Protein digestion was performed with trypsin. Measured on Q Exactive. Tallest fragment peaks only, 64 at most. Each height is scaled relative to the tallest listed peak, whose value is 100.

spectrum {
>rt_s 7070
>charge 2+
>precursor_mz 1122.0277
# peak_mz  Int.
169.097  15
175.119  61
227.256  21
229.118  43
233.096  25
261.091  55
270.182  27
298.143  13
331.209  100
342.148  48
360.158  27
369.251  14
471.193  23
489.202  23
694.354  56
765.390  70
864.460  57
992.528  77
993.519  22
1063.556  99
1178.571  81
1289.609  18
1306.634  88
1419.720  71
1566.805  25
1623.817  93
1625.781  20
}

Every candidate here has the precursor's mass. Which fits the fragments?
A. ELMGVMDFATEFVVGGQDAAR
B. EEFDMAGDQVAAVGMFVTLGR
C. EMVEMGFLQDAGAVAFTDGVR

C, that is, EMVEMGFLQDAGAVAFTDGVR. How many b and y ions match? 1 for A, 1 for B and 13 for C.

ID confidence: confident, 99%
Fragment assignments:
y1+	175.12
int VE	229.12
a2+	233.10
b2+	261.09
y3+	331.21
b3-H2O+	342.15
b3+	360.16
b4-H2O+	471.19
b4+	489.20
y6+	694.35
y7+	765.39
y8+	864.46
y11+	1063.56
y13-NH3+	1289.61
y13+	1306.63
y14+	1419.72
y15+	1566.81
y16+	1623.82